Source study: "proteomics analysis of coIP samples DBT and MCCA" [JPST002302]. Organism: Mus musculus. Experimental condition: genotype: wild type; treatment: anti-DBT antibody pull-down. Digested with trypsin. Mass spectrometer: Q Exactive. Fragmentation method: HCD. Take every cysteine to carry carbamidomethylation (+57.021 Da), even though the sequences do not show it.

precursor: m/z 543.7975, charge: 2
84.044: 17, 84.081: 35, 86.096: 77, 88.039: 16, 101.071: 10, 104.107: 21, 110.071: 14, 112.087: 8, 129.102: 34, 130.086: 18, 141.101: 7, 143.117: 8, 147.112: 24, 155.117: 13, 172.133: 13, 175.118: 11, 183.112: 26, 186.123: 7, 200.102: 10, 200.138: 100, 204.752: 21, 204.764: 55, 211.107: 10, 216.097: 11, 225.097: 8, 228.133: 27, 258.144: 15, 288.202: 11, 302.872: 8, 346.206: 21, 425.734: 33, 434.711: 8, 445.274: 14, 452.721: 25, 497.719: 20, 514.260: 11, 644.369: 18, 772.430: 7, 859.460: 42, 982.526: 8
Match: NLSQAQVAQK, probability 0.99
Mods: none; Elemental formula: C45H79N15O16; Calculated monoisotopic mass: 1085.5829 Da; Precursor error: -2.3 ppm; Share of listed intensity explained: 59%; Bonds covered: 7 of 9; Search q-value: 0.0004; Measured neutral mass: 1085.580 Da; Residues whose order the peaks leave open: N1-L2, A8-Q9
Peak annotations:
84.044: 17 [imm(Q-NH3)], 84.081: 35 [imm(K-NH3)], 86.096: 77 [imm(L/I)], 88.039: 16 [n/a], 101.071: 10 [imm(Q)], 104.107: 21 [n/a], 110.071: 14 [n/a], 112.087: 8 [n/a], 129.102: 34 [y1-H2O], 130.086: 18 [y1-NH3], 141.101: 7 [n/a], 143.117: 8 [n/a], 147.112: 24 [y1], 155.117: 13 [n/a], 172.133: 13 [n/a], 175.118: 11 [n/a], 183.112: 26 [n/a], 186.123: 7 [n/a], 200.102: 10 [int. QA], 200.138: 100 [a2], 204.752: 21 [n/a], 204.764: 55 [n/a], 211.107: 10 [b2-NH3], 216.097: 11 [int. SQ], 225.097: 8 [n/a], 228.133: 27 [b2], 258.144: 15 [y2-NH3], 288.202: 11 [n/a], 302.872: 8 [n/a], 346.206: 21 [y3], 425.734: 33 [n/a], 434.711: 8 [n/a], 445.274: 14 [y4], 452.721: 25 [n/a], 497.719: 20 [n/a], 514.260: 11 [b5], 644.369: 18 [y6], 772.430: 7 [y7], 859.460: 42 [y8], 982.526: 8 [n/a]